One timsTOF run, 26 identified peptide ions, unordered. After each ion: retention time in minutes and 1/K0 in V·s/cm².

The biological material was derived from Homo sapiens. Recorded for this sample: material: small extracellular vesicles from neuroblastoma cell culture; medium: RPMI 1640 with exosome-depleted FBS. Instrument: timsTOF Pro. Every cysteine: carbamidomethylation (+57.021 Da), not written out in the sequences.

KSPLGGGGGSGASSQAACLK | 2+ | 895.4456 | 13.9 min | 1.091
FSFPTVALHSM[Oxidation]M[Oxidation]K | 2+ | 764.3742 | 31.9 min | 1.080
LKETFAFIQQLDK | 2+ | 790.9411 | 37.6 min | 1.052
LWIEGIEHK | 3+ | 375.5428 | 27.5 min | 0.719
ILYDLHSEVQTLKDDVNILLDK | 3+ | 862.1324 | 54.6 min | 1.026
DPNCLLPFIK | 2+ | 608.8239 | 46.0 min | 0.881
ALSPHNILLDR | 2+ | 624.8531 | 26.2 min | 0.954
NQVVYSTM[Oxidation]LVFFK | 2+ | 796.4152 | 43.2 min | 1.045
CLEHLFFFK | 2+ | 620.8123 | 39.9 min | 0.924
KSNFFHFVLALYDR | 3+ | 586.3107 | 45.4 min | 0.841
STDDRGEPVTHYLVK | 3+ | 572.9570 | 18.9 min | 0.870
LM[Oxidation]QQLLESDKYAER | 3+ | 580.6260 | 21.1 min | 0.866
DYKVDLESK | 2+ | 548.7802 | 17.3 min | 0.883
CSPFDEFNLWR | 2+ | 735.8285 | 50.3 min | 0.972
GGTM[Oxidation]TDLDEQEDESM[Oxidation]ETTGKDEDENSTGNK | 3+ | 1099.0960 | 14.5 min | 1.008
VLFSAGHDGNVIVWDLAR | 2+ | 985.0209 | 44.2 min | 1.214
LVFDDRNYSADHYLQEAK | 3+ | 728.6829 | 29.6 min | 0.973
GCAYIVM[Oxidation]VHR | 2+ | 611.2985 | 17.2 min | 0.926
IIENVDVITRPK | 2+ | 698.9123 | 24.1 min | 1.005
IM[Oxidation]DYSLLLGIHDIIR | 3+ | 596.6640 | 48.9 min | 0.898
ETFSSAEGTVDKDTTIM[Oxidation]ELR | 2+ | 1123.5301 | 28.8 min | 1.196
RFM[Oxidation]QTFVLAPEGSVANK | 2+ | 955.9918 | 29.0 min | 1.141
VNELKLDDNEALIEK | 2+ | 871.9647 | 28.8 min | 1.120
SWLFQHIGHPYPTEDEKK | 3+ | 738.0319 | 27.6 min | 0.927
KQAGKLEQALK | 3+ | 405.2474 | 16.8 min | 0.748
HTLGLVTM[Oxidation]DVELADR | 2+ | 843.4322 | 31.1 min | 1.086